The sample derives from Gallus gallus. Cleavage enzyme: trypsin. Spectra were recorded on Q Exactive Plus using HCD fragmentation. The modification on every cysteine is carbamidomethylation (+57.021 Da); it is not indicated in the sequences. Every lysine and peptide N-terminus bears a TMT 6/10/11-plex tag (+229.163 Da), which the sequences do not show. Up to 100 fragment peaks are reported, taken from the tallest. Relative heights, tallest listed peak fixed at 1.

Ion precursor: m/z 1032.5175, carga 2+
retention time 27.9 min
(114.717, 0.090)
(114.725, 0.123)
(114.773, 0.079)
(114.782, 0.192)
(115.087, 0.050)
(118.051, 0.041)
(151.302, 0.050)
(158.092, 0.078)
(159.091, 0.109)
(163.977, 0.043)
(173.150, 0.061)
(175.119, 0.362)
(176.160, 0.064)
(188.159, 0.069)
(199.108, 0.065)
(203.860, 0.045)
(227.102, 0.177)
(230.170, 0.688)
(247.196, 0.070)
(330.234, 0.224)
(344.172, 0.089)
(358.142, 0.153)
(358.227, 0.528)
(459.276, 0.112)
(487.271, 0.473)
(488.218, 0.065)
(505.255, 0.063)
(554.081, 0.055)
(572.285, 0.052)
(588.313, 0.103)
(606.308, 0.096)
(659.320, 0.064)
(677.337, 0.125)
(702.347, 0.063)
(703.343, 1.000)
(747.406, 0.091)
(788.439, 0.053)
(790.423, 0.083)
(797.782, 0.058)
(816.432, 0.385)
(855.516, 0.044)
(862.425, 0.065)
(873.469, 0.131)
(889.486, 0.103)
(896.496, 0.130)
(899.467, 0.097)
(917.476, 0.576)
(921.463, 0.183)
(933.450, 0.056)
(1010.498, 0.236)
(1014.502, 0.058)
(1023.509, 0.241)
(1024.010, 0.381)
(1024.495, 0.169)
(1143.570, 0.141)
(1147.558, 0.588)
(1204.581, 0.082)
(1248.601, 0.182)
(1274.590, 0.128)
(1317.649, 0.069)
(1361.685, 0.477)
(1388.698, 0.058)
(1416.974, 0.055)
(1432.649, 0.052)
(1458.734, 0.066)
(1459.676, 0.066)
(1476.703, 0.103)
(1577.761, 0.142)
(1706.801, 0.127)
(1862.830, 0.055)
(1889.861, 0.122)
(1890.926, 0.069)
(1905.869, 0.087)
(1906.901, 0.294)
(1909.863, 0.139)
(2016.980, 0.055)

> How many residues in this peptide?
Number of residues: 16.

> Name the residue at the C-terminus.
Arginine, i.e. R.

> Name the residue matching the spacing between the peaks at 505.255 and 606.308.
The separation is 101.053, consistent with threonine (T) at residue mass 101.048.

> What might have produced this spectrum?
1) QETDLTPEMIATGSWR | 99%

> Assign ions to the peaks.
158.092	y1-NH3+
159.091	imm W
175.119	y1+
199.108	internal-TP
227.102	internal-PE
230.170	whole tag
330.234	a1+
344.172	y2-NH3+
358.142	internal-PEM
358.227	b1+
459.276	a2+
487.271	b2+
488.218	y4-NH3+
505.255	y4+
588.313	b3+
606.308	y5+
659.320	y6-H2O+
677.337	y6+
703.343	b4+
788.439	a5+
790.423	y7+
816.432	b5+
889.486	a6+
899.467	b6-H2O+
917.476	b6+
921.463	y8+
1023.509	p-H2O++
1024.010	p-NH3++
1143.570	b8+
1147.558	y10+
1248.601	y11+
1361.685	y12+
1458.734	b11+
1459.676	y13-NH3+
1476.703	y13+
1577.761	y14+
1706.801	y15+

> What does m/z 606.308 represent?
The ion y5+ gives the peak at m/z 606.308; it corresponds to the last 5 residues (TGSWR), charge 1+.

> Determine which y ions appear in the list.
y1, y4, y5, y6, y7, y8, y10, y11, y12, y13, y14 and y15.

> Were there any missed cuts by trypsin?
None were missed.